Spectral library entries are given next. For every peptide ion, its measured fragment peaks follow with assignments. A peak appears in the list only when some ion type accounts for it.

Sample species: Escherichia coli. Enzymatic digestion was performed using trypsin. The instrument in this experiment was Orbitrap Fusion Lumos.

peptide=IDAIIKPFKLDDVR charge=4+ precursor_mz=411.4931
157.133 16 AI-CO internal
159.076 29 DA-CO internal
175.119 9 y1
185.128 5 AI internal
187.071 16 DA internal
201.123 7 a2
217.133 15 PF-CO internal
229.118 12 b2
242.186 8 IK internal
245.128 10 PF internal
274.187 100 y2
300.155 25 b3
373.225 14 KPF internal
389.214 12 y3
446.747 5 y7(2+)
495.274 36 y8(2+)
501.318 6 KPFK internal
504.241 21 y4
559.321 21 y9(2+)
615.864 5 y10(2+)
616.365 7 y10(2+) iso1
617.325 38 y5
672.405 5 y11(2+)
716.360 13 PFKLDD internal
745.420 23 y6
892.486 12 y7
989.540 59 y8
Confidence: almost certain

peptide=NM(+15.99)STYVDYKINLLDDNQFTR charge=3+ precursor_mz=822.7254
136.076 73 imm Y
175.119 26 y1
198.087 26 b2-CH4SO
228.134 22 IN internal
245.059 18 b2-NH3
262.085 61 b2
265.119 22 TY internal
292.166 16 YK internal
378.166 23 YVD internal
506.263 15 VDYK internal
665.337 29 y5
738.894 15 y12(2+)
780.364 45 y6
820.423 17 y13(2+)
895.393 66 y7
927.470 16 y15(2+)
1008.474 80 y8
1103.541 33 y9-H2O
1235.600 100 y10
1348.686 49 y11
1349.687 57 y11 iso1
Confidence: almost certain